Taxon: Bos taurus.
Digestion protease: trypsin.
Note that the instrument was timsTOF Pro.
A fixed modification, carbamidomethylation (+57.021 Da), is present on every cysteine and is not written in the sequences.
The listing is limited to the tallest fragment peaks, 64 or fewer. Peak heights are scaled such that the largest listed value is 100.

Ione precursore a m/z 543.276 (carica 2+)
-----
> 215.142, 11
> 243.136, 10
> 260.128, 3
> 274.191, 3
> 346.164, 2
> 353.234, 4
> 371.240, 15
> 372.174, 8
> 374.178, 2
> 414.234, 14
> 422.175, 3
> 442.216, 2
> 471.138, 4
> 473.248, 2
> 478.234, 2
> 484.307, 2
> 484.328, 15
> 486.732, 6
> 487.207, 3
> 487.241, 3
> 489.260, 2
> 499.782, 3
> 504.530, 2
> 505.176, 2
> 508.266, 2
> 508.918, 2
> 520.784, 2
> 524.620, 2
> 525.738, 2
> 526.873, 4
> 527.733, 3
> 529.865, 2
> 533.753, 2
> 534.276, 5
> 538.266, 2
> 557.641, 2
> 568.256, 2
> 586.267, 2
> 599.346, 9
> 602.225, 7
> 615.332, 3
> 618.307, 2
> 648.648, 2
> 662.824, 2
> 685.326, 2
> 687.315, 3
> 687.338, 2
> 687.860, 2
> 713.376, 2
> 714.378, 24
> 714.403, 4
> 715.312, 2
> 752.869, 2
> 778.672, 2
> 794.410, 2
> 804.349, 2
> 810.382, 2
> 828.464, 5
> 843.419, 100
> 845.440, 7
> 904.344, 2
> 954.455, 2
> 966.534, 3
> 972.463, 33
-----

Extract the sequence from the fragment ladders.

The precursor's neutral mass is 1084.537 Da, given m/z 543.276 and charge 2+.

The y ions, taken from the C-terminus, build up from water plus a proton (19.018):
y2 274.191: +255.173 = a mass that would fit R + V
y3 371.240: +97.049 = P
y4 484.328: +113.088 = L/I
y5 599.346: +115.018 = D
y6 714.378: +115.032 = D
y7 843.419: +129.041 = E
y8 972.463: +129.044 = E
Going from the last y ion to the whole peptide (MH+): 113.08 = L/I

b series, reading in from the N-terminus, initial value a proton (1.007):
b2 243.136: +242.129 = a mass that would fit E + L/I, or K + N
b3 372.174: +129.038 = E
b4 487.207: +115.033 = D
b5 602.225: +115.018 = D
b6 715.312: +113.087 = L/I
From the last b ion to the whole peptide (MH+ - H2O): 352.22 = an unread stretch

These steps get as far as LEEDDLP[gap 255.173], leaving the gaps open. I and L are not distinguished.

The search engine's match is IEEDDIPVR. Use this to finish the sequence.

255.173 Da is VR, whose residues add up to 255.170.
Total: 1084.540 Da calculated, 1084.537 Da from the precursor.

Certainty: very strong
Peak annotations: y(2) at 274.191, y(3) at 371.240, y(4) at 484.328, y(5) at 599.346, y(6) at 714.378, y(7) at 843.419, y(8) at 972.463, y(8)²⁺ at 486.732, b(2) at 243.136, b(3) at 372.174, b(4) at 487.207, b(5) at 602.225, b(6) at 715.312, y(8)-H2O at 954.455, a(2) at 215.142, a(6) at 687.315, parent-H2O²⁺ at 534.276